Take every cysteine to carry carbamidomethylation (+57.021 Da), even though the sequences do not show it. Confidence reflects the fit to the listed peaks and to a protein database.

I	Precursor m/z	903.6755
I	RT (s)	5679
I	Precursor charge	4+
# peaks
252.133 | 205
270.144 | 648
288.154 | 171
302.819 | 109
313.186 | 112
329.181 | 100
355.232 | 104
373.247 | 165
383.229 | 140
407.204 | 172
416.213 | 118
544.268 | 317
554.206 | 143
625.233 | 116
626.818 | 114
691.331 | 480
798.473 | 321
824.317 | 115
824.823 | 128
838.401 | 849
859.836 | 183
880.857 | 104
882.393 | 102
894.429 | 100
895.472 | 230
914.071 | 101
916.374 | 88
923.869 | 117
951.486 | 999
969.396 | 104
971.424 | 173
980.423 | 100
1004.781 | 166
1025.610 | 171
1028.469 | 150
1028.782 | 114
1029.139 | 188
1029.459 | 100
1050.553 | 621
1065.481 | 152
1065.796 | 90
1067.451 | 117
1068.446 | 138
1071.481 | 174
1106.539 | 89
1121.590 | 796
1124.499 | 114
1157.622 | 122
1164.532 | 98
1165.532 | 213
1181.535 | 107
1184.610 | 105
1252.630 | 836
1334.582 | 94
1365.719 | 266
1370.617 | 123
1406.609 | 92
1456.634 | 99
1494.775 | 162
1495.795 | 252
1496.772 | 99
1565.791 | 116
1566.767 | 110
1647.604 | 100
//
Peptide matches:
  ISSIQ(+0.98)ATTAAGSGHPTSCCSAAEIMAVLFFHTMR	25%
  ISSIQATTAAGSGHPTSCCSAAEIMAVLFFHTMR as its M+1 isotope	10%
  another sequence or form	65%
Deamidation and a 13C precursor both add about 1 Da.
Neutral mass: 3610.673 Da
Marked peaks under the best match: 407.204 = y3 +TMR, 544.268 = y4 +H, 691.331 = y5 +F, 838.401 = y6 +F, 951.486 = y7 +L, 1050.553 = y8 +V, 1121.590 = y9 +A, 1252.630 = y10 +M, 626.818 = y10^2, 1365.719 = y11 +I, 1565.791 = y13 +AE, 288.154 = b3 +ISS, 270.144 = b3-18, 383.229 = b4-18

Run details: The material is from Mus musculus. Experimental condition: strain: C57BL/6; material: jejunum enterocytes. Protease used: trypsin. Which fragmentation method? HCD.